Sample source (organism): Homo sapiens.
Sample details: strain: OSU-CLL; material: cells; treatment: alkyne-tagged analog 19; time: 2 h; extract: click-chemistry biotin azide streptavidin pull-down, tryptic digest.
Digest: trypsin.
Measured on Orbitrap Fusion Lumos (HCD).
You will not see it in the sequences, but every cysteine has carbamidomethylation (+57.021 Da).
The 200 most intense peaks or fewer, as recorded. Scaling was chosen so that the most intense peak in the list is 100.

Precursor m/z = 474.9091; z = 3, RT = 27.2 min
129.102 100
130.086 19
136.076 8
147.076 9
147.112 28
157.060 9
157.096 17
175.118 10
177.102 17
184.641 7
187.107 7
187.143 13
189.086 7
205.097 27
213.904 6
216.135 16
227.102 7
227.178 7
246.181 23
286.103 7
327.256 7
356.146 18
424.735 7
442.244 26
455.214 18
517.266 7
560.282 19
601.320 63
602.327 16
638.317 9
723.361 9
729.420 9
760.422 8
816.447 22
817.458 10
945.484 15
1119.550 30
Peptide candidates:
- FGVSSESKPEEVK (confidence 0.99)
Modifications: none
Error: +1.2 ppm
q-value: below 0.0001
Taxon: Homo sapiens
Observed mass: 1421.705 Da
Fragment ions: y1-H2O 129.102, y1-NH3 130.086, y1 147.112, internal-GV 157.096, a2 177.102, internal-VS 187.107, b2 205.097, internal-SK 216.135, internal-PE 227.102, y2 246.181, internal-PEE 356.146, internal-PEEV 455.214, y10++ 560.282, y5 601.320, y5 13C 602.327, y12++ 638.317, y6 729.420, y7 816.447, y8 945.484, y10 1119.550